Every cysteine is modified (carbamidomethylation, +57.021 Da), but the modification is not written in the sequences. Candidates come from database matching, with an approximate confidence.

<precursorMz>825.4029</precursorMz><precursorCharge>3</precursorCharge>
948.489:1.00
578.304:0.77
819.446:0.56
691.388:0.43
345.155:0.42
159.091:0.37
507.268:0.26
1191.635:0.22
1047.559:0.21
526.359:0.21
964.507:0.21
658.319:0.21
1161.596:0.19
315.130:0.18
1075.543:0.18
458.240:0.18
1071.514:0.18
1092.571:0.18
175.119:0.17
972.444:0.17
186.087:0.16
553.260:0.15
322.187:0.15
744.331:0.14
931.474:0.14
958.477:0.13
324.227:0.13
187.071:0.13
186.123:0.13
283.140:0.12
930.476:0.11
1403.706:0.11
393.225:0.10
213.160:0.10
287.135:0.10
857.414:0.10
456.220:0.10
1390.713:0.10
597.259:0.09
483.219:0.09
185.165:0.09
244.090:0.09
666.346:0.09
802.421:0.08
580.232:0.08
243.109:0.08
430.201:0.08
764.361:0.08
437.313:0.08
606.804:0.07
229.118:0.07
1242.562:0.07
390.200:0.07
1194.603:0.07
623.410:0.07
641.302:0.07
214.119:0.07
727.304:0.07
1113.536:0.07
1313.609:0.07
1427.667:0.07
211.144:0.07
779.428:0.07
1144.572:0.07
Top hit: AGGEPANFLDVGGGANVEQIANAFR - high
Chemical formula: C107H164N32O36; Calculated mass: 2473.1986 Da; Precursor error: -4.7 ppm; Share of listed intensity explained: 62%; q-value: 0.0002; Protein's organism: Aquifex aeolicus; Measured neutral mass: 2473.187 Da; Termini: one end was not made by the enzyme
Explained peaks: 948.489 -> y8; 578.304 -> y5; 819.446 -> y7; 691.388 -> y6; 507.268 -> y4; 1047.559 -> y9; 658.319 -> PANFLD internal; 1161.596 -> y10; 315.130 -> b4; 1071.514 -> b11; 175.119 -> y1; 972.444 -> b10; 186.087 -> b3; 322.187 -> y2; 744.331 -> b8; 187.071 -> GE internal; 186.123 -> NV-28 internal; 283.140 -> PAN internal; 930.476 -> y8-18; 1403.706 -> y14; 393.225 -> y3; 287.135 -> a4; 857.414 -> b9; 597.259 -> b7; 483.219 -> b6; 802.421 -> y7-17; 580.232 -> b7-17; 243.109 -> GAN internal; 229.118 -> LD internal; 214.119 -> NV internal; 727.304 -> b8-17; 1313.609 -> b15; 1427.667 -> b16; 1144.572 -> y10-17

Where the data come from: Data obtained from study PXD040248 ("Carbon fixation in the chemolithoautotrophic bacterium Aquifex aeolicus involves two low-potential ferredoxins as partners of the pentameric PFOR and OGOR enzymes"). Biological source: Aquifex aeolicus. Conditions of this sample: strain: VF5; material: cells; medium: SME mineral medium with thiosulfate under H2/CO2; time: late exponential phase; extract: total protein extract (5% SDS), S-Trap digestion. Protease: trypsin. For these measurements the instrument was Q Exactive and fragmentation was done by HCD.